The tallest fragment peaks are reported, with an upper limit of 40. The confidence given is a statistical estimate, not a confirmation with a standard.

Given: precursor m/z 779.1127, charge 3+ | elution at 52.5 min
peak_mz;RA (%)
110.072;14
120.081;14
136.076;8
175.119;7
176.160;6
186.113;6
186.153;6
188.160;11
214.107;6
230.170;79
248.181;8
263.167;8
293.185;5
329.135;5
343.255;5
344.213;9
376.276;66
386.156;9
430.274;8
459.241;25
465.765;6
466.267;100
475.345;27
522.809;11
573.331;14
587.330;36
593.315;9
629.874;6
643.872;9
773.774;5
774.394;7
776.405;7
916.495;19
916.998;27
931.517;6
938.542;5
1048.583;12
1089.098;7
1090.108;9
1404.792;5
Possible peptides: none found
Neutral mass: 2334.316 Da

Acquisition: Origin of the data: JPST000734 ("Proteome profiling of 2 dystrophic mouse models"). Organism(s): Mus musculus. Sample details: strain: C57BL/6 background; material: tibialis anterior muscle; health: mixed: healthy and Duchenne muscular dystrophy models; time: 16 weeks of age; multiplexed genotypes: wild type, mdx, mdx52 (3 mice each); fraction: IEF fraction 70. The digesting enzyme was trypsin. MS/MS on Q Exactive, fragmentation by HCD.